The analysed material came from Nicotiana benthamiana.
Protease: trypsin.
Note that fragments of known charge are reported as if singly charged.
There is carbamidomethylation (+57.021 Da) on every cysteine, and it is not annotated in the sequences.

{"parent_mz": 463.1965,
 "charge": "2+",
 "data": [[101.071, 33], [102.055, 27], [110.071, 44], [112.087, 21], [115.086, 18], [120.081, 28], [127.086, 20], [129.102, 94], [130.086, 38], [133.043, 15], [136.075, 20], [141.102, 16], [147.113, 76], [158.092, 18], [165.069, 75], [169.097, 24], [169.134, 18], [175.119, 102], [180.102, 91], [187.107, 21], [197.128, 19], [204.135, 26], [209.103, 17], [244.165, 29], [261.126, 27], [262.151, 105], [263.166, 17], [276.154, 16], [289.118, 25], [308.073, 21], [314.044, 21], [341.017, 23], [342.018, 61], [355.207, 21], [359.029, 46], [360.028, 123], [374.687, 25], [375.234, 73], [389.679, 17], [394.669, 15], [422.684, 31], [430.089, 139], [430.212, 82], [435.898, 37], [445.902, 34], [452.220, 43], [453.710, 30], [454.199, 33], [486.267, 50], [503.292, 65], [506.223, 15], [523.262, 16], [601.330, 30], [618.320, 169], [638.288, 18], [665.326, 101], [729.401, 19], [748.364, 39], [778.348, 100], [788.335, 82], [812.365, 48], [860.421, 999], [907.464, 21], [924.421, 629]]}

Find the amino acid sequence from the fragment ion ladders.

For precursor m/z 463.1965 and charge 2+: neutral mass 924.378 Da.

We read the y series from the C-terminus, starting from water plus a proton (19.018):
y1 175.119: +156.101 = R
y2 262.151: +87.032 = S
y3 375.234: +113.083 = L/I
y4 503.292: +128.058 = Q
y5 618.320: +115.028 = D
y6 778.348: +160.028 = C(+57.02)
Beyond the last y ion, up to the whole peptide (MH+): 147.04 = M(+15.99)

Peptide match M(ox)CDQLSR; calc. mass 924.379 Da. These steps cannot tell L from I.

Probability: 99%
Explained peaks:
101.071,immonium Q
112.087,immonium R-NH3
133.043,immonium C(cam)
158.092,y1-NH3
175.119,y1
262.151,y2
308.073,b2
375.234,y3
389.679,y6^2
486.267,y4-NH3
503.292,y4
618.320,y5
778.348,y6